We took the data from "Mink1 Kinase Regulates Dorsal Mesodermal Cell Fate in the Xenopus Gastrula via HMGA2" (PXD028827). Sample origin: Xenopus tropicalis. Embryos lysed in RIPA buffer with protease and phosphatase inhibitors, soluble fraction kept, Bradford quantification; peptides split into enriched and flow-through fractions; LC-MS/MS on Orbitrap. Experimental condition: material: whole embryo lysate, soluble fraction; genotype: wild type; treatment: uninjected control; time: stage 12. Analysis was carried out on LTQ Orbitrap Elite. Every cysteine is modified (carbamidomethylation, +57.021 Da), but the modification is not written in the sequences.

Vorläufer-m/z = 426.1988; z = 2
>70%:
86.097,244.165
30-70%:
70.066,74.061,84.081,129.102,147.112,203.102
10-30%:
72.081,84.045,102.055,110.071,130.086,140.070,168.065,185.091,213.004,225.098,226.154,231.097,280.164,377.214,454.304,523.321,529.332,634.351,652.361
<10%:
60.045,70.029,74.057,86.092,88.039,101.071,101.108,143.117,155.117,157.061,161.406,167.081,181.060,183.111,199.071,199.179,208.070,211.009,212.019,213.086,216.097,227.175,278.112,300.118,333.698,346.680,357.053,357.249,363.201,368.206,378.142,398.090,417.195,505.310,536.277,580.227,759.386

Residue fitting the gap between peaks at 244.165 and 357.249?
For a gap of 113.084, the match is leucine or isoleucine (L/I), with residue mass 113.084.

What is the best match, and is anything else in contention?
TES[Phospho]PLPK
Match confidence: 0.98

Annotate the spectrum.
y1 = 147.112; y2 = 244.165; y3 = 357.249; y4 = 454.304; b2 = 231.097; b3 = 398.090; y1-H2O = 129.102; y1-NH3 = 130.086; y2-H2O = 226.154; y5-H3PO4 = 523.321; y6-H3PO4 = 652.361; b2-H2O = 213.086; b3-H3PO4 = 300.118; a1 = 74.061; a2 = 203.102; parent-H3PO4²⁺ = 377.214; parent-H2O²⁺ = 417.195; int(S[Phospho]PL) = 378.142; immonium P = 70.066; immonium E-H2O = 84.045; immonium K-NH3 = 84.081; immonium L/I = 86.097; immonium K = 101.108; immonium E = 102.055

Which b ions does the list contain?
b2 and b3.